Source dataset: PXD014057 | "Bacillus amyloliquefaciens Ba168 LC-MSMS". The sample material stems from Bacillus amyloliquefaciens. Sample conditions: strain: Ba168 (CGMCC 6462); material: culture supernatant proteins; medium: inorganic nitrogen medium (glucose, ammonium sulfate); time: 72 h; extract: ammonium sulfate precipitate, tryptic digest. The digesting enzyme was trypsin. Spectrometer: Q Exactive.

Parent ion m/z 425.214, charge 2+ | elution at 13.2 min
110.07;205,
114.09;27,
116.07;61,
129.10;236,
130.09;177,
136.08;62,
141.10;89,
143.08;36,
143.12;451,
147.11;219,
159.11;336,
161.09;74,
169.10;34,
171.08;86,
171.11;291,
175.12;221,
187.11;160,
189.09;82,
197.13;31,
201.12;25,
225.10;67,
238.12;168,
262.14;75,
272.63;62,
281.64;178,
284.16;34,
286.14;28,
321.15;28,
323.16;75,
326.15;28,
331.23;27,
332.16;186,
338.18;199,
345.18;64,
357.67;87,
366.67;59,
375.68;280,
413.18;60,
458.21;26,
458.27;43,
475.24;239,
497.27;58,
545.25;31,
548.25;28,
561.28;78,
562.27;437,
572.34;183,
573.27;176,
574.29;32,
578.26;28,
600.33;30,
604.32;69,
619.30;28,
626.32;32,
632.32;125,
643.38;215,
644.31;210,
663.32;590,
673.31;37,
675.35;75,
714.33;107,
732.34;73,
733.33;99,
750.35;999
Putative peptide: VSTSHYR
Chance of being right: 99%
Cleavages seen: 6 of 6
Annotation:
110.07;205 imm. H,
114.09;27 unknown,
116.07;61 unknown,
129.10;236 unknown,
130.09;177 unknown,
136.08;62 imm. Y,
141.10;89 unknown,
143.08;36 unknown,
143.12;451 unknown,
147.11;219 unknown,
159.11;336 a2,
161.09;74 int ST-28,
169.10;34 b2-18,
171.08;86 int ST-18,
171.11;291 unknown,
175.12;221 y1,
187.11;160 b2,
189.09;82 int ST,
197.13;31 unknown,
201.12;25 unknown,
225.10;67 int SH,
238.12;168 unknown,
262.14;75 unknown,
272.63;62 y4-18^2+,
281.64;178 y4^2+,
284.16;34 unknown,
286.14;28 unknown,
321.15;28 y2-17,
323.16;75 y5-18^2+,
326.15;28 int TSH,
331.23;27 unknown,
332.16;186 y5^2+,
338.18;199 y2,
345.18;64 unknown,
357.67;87 unknown,
366.67;59 y6-18^2+,
375.68;280 y6^2+,
413.18;60 int STSH,
458.21;26 y3-17,
458.27;43 unknown,
475.24;239 y3,
497.27;58 unknown,
545.25;31 y4-17,
548.25;28 unknown,
561.28;78 unknown,
562.27;437 y4,
572.34;183 unknown,
573.27;176 unknown,
574.29;32 unknown,
578.26;28 unknown,
600.33;30 unknown,
604.32;69 unknown,
619.30;28 unknown,
626.32;32 unknown,
632.32;125 unknown,
643.38;215 unknown,
644.31;210 unknown,
663.32;590 y5,
673.31;37 unknown,
675.35;75 unknown,
714.33;107 unknown,
732.34;73 y6-18,
733.33;99 y6-17,
750.35;999 y6